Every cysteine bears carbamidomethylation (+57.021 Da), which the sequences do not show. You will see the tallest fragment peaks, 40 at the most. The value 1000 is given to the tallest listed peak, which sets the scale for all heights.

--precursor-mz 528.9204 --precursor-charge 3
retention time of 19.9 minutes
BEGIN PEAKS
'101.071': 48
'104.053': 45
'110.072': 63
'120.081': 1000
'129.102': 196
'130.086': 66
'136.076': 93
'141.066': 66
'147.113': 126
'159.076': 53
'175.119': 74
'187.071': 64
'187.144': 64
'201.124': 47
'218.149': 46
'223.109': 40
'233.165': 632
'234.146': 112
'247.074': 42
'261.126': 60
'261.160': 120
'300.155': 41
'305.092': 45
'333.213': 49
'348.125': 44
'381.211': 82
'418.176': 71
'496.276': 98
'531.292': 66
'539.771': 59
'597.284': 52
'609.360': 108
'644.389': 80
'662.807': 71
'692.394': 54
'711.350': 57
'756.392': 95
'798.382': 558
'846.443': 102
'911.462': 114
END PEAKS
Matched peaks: 175.119: y(1)+ | 531.292: y(4)+ | 644.389: y(5)+ | 846.443: y(7)+ | 539.771: y(9)++ | 597.284: y(10)++ | 662.807: y(11)++ | 261.160: b(2)+ | 233.165: a(2)+ | 247.074: int. MD | 348.125: int. MDT | 104.053: imm M | 120.081: imm F
Best match: FLMDTMSDLKNNR (confidence 99%)
Modifications: none
Chemical formula: C66H109N19O22S2
Calculated mass: 1583.7436 Da
Intensity explained: 49%
Bonds covered: 7 of 12
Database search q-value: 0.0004
Protein match: Suppressor of glycerol defect protein 1 (SGD1, Q06132)
Protein's organism: Saccharomyces cerevisiae
Neutral mass: 1583.739 Da

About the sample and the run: The sample was taken from Saccharomyces cerevisiae. IgG bead immunoprecipitation from S-phase yeast extracts; SDS-PAGE on 4-12% Bis-Tris gels; each lane cut into 40 slices, trypsin digested (GeLC40); LC-MS/MS on Orbitrap Exploris 480; Scaffold analysis. Proteins were subjected to digestion with trypsin. Which instrument? Orbitrap Exploris 480.